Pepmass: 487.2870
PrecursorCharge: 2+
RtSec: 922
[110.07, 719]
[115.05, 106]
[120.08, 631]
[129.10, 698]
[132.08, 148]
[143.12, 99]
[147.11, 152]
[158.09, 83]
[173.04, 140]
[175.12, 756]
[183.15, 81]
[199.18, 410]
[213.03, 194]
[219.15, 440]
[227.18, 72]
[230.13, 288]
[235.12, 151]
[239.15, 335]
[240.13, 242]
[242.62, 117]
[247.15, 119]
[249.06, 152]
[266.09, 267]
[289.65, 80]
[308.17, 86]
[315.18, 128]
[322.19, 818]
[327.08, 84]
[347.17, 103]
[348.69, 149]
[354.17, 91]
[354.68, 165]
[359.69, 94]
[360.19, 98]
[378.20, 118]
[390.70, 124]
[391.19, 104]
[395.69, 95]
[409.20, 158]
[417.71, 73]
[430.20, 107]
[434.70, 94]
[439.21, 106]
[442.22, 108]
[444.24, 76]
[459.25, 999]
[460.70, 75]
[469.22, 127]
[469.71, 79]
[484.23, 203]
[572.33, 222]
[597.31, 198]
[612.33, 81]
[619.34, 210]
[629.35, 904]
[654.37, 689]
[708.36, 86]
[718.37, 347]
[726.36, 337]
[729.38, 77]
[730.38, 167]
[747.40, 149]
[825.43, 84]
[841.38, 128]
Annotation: 147.11 is y1 +K, 619.34 is y6, 747.40 is y7 +Q, 227.18 is b2 +LL, 129.10 is y1-H2O, 729.38 is y7-H2O, 730.38 is y7-NH3, 199.18 is a2
First choice: LLQSGQVTK
Estimated confidence: 90%
Close rivals: none
Modifications: none
Chemical formula: C42H76N12O14
Theoretical neutral mass: 972.5604 Da
Matched intensity: 13%
Bonds covered: 3 of 8
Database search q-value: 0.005
Observed mass: 972.559 Da
Stretches of unproven order: S4-T8

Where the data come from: Digestion: trypsin. Fragmentation was done with HCD.